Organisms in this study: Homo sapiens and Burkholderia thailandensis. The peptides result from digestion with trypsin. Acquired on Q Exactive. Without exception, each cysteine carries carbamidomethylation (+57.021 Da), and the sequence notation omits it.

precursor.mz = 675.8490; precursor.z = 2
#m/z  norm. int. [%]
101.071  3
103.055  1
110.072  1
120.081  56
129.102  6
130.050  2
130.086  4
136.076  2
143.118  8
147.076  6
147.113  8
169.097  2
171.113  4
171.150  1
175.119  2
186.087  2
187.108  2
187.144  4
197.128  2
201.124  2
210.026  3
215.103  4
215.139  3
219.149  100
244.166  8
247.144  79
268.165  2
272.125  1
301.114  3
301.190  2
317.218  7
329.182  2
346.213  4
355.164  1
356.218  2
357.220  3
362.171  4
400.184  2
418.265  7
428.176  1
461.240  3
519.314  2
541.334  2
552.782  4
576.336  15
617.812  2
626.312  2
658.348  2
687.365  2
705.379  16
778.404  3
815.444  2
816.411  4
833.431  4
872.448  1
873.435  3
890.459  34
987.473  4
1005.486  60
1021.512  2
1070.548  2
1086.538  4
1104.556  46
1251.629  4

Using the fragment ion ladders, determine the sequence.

The precursor, m/z 675.8490 with charge state 2+, has neutral mass 1349.683 Da.

Stepping through the y ions from the C-terminus, beginning from water plus a proton (19.018):
y1 147.113: +128.095 = K
y3 317.218: +170.105 = tentatively A + V, or G + L/I, order unknown
y4 418.265: +101.047 = T
y5 519.314: +101.049 = T
y6 576.336: +57.022 = G
y7 705.379: +129.043 = E
y8 833.431: +128.052 = Q
y9 890.459: +57.028 = G
y10 1005.486: +115.027 = D
y11 1104.556: +99.070 = V
y12 1251.629: +147.073 = F
From the final y ion to the whole peptide (MH+): 99.06 = V

Stepping through the b ions from the N-terminus, beginning from a proton (1.007):
b2 247.144: +246.137 = tentatively F + V, order unknown
b3 346.213: +99.069 = V
b4 461.240: +115.027 = D

Putting the steps together: VFVDGQEGTT<170.105>K. This is not a full sequence.

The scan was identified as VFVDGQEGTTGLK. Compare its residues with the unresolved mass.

170.105 Da is GL, whose residues add up to 170.106.
The whole peptide comes to 1349.683 Da, against 1349.683 measured.

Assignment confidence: almost certain, 99%
Annotation: 101.071 -> immonium Q | 120.081 -> immonium F | 129.102 -> y_1-H2O+ | 130.086 -> y_1-NH3+ | 143.118 -> int GL-CO | 147.113 -> y_1+ | 171.113 -> int GL | 186.087 -> int GQ | 187.108 -> int VD-CO | 215.103 -> int VD | 219.149 -> a_2+ | 247.144 -> b_2+ | 272.125 -> int VDG | 301.114 -> int DGQ | 317.218 -> y_3+ | 346.213 -> b_3+ | 362.171 -> int FVD | 400.184 -> int VDGQ | 418.265 -> y_4+ | 461.240 -> b_4+ | 519.314 -> y_5+ | 552.782 -> y_11++ | 576.336 -> y_6+ | 626.312 -> y_12++ | 687.365 -> y_7-H2O+ | 705.379 -> y_7+ | 816.411 -> y_8-NH3+ | 833.431 -> y_8+ | 872.448 -> y_9-H2O+ | 873.435 -> y_9-NH3+ | 890.459 -> y_9+ | 987.473 -> y_10-H2O+ | 1005.486 -> y_10+ | 1086.538 -> y_11-H2O+ | 1104.556 -> y_11+ | 1251.629 -> y_12+